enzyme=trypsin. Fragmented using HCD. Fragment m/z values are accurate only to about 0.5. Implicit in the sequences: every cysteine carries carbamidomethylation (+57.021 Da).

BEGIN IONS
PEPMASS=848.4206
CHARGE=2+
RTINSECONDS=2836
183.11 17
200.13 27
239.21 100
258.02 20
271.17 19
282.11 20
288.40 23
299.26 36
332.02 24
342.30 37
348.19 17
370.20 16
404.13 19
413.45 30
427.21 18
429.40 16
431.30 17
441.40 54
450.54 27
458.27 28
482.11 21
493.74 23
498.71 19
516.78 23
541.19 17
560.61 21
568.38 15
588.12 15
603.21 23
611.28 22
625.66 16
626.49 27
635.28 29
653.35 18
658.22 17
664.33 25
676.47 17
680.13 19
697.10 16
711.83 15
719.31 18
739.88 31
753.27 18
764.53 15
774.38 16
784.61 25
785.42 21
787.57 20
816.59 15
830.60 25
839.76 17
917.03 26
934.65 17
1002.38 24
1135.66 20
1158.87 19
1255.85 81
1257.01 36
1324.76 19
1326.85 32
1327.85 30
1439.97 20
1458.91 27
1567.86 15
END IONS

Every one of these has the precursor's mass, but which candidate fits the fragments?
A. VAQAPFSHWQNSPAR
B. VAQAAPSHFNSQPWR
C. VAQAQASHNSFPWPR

Answer: B
The counts of b and y ions that match are 5 for A, 10 for B and 5 for C.

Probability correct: 99%
Ions assigned: a3+ at 271.17, b3-NH3+ at 282.11, b3+ at 299.26, a4+ at 342.30, b4+ at 370.20, a5+ at 413.45, b5+ at 441.40, y3+ at 458.27, y4-H2O+ at 568.38, y6+ at 787.57, precursor-H2O++ at 839.76, y7+ at 934.65, y9+ at 1158.87, y10+ at 1255.85, y10+ iso1 at 1257.01, y11+ at 1326.85, y11+ iso1 at 1327.85